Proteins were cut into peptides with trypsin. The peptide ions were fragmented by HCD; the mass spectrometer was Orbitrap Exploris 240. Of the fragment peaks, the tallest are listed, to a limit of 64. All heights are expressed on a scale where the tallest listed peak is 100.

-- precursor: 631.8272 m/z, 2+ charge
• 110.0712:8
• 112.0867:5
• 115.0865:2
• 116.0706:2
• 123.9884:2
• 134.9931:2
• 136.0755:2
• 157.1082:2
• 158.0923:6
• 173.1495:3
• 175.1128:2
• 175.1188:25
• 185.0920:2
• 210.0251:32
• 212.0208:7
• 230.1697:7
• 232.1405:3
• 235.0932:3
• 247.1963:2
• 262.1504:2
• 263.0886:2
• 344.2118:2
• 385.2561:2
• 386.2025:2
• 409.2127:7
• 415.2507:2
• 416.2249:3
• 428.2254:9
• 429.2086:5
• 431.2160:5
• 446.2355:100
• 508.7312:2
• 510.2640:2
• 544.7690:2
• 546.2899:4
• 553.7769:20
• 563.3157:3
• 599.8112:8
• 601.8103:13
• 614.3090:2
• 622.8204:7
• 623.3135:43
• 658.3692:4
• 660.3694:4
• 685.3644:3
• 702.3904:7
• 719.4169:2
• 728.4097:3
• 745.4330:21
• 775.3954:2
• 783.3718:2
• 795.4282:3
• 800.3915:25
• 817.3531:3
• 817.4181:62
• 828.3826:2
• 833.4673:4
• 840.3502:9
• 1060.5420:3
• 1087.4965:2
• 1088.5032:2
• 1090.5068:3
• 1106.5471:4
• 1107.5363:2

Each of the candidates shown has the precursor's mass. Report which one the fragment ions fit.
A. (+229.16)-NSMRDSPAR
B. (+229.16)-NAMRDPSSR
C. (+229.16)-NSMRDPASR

Best fit: B
Tally of matched b and y ions: 3 for A, 10 for B and 4 for C.

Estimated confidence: 0.99
Assignments:
112.0867	immonium R-NH3
157.1082	y1-H2O
158.0923	y1-NH3
175.1188	y1
185.0920	int PS
230.1697	whole tag
262.1504	y2
344.2118	b1
409.2127	b5^2
415.2507	b2
428.2254	y4-H2O
429.2086	y4-NH3
446.2355	y4
544.7690	b8^2
546.2899	b3
622.8204	parent-H2O^2
623.3135	parent-NH3^2
685.3644	b4-NH3
702.3904	b4
800.3915	b5-NH3
817.4181	b5